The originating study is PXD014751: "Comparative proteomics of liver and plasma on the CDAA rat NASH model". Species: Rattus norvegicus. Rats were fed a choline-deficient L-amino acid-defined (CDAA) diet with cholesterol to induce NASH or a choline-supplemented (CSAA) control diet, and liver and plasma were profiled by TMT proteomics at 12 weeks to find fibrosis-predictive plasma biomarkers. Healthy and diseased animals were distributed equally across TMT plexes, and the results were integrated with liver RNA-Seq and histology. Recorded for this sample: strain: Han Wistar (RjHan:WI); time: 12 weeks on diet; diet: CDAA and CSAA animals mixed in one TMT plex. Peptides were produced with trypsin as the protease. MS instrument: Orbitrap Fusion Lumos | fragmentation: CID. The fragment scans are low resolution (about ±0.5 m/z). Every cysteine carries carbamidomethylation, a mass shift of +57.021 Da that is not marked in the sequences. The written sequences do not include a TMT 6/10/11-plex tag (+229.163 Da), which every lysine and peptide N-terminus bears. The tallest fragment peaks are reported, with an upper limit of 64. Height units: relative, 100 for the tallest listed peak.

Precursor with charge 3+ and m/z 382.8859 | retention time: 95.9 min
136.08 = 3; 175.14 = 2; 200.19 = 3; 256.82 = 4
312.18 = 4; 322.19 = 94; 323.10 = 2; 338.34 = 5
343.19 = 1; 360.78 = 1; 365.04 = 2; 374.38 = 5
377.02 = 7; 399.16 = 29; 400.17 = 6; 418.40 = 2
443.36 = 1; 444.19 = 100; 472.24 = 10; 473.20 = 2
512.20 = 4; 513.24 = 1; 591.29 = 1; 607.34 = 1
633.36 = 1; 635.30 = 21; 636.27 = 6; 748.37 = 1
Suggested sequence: LEYISHR
Est. probability: 99%
Lower-ranked matches: none found
Molecular formula: C49[13C]4H84N13[15N]O14
Matched intensity: 66%
Cleavages seen: 6 of 6
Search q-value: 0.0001
Measured neutral mass: 1145.636 Da
Order not fixed by the main ion series: none
Ions assigned:
  136.08 Imm-Y
  175.14 y1
  200.19 y3++
  256.82 y4++
  312.18 y2
  338.34 y5++
  343.19 b1
  377.02 p-H2O+++
  399.16 y3
  400.17 y3 M+1
  418.40 b5++
  444.19 a2
  472.24 b2
  473.20 b2 M+1
  512.20 y4
  513.24 y4 M+1
  635.30 b3
  636.27 b3 M+1
  748.37 b4